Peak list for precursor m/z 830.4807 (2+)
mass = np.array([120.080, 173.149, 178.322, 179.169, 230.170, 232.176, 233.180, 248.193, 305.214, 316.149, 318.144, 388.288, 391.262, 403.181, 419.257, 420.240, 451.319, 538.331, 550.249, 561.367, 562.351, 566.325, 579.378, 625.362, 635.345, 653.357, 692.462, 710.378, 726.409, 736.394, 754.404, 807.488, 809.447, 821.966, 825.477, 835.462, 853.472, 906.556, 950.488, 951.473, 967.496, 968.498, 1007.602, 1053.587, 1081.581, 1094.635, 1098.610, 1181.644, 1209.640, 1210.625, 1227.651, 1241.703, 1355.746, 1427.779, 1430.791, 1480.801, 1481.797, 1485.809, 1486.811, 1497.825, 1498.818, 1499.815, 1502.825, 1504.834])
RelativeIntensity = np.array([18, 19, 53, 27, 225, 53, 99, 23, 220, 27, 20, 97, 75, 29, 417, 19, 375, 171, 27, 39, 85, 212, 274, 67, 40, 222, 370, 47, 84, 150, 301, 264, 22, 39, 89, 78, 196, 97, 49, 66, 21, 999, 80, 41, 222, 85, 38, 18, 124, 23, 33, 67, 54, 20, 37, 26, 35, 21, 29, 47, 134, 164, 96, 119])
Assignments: {"y(1) +K(+304.21)": 451.319, "y(2) +Q": 579.378, "y(3) +I": 692.462, "y(4) +D": 807.488, "y(5) +V": 906.556, "y(6) +T": 1007.602, "y(7) +S": 1094.635, "y(8) +F": 1241.703, "b(1) +(+304.21)-N": 419.257, "b(2) +F": 566.325, "b(3) +S": 653.357, "b(4) +T": 754.404, "b(5) +V": 853.472, "b(6) +D": 968.498, "b(7) +I": 1081.581, "b(8) +Q": 1209.640, "y(2)-H2O": 561.367, "y(2)-NH3": 562.351, "b(3)-H2O": 635.345, "b(4)-H2O": 736.394, "b(5)-H2O": 835.462, "b(6)-H2O": 950.488, "b(6)-NH3": 951.473, "a(1)": 391.262, "a(2)": 538.331, "a(3)": 625.362, "a(4)": 726.409, "a(5)": 825.477, "a(7)": 1053.587, "a(8)": 1181.644, "prec-NH3++": 821.966, "internal TVD": 316.149, "internal STVD": 403.181, "immonium F": 120.080, "intact tag": 305.214}
What it could be:
1. (+304.21)-NFSTVDIQK(+304.21) (confidence 99%)
Modifications: a TMTpro tag on the N-terminus and a TMTpro tag on K9 | Molecular formula: C62[13C]14H124N14[15N]4O22 | Bonds covered: 8 of 8 | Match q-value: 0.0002 | Source protein: DNA mismatch repair protein Msh2 (MSH2, P43246) | Taxon: Homo sapiens | Residues whose order the peaks leave open: none

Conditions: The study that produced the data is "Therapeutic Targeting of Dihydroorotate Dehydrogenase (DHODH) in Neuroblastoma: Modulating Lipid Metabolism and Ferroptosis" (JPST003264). The sample was taken from Homo sapiens. Sample conditions: strain: SK-N-BE(2)C; material: cells; medium: DMEM with 10% fetal bovine serum; mixed conditions: Regorafenib vs DMSO vehicle, DHODH shRNA knockdown vs LacZ control; fraction: fraction 7. Protein digestion was performed with trypsin. How were the spectra acquired? On Orbitrap Fusion Lumos, using HCD.